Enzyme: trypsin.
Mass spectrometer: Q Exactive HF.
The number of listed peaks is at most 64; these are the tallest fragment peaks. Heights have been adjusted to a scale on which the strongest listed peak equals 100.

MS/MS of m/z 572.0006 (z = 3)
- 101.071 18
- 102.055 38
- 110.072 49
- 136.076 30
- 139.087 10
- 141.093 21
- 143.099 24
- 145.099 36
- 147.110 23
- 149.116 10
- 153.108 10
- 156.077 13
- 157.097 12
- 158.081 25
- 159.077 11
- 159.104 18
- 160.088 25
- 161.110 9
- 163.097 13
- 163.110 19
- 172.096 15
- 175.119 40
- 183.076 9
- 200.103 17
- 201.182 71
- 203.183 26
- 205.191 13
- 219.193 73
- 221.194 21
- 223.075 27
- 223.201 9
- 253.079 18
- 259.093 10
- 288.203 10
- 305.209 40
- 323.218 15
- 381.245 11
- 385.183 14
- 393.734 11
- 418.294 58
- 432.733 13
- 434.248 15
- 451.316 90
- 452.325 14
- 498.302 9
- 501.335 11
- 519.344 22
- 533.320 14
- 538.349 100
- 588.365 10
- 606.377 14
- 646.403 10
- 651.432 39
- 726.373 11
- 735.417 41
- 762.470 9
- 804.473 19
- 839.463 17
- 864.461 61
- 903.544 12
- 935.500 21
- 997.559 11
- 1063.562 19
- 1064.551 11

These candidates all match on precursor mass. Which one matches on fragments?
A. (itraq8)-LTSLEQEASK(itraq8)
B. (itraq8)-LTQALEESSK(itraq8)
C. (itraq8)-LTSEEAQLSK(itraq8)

Select C ((itraq8)-LTSEEAQLSK(itraq8)). Matched b and y ions: 5 for A, 4 for B and 10 for C.

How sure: high
Labelled peaks: {"imm(Q)": 101.071, "imm(E)": 102.055, "y4-H2O(2+)": 381.245, "b1": 418.294, "y1": 451.316, "b2-H2O": 501.335, "b2": 519.344, "y2": 538.349, "b3-H2O": 588.365, "b3": 606.377, "y3": 651.432, "b4": 735.417, "y4-NH3": 762.470, "b5": 864.461, "b6": 935.500, "b7": 1063.562}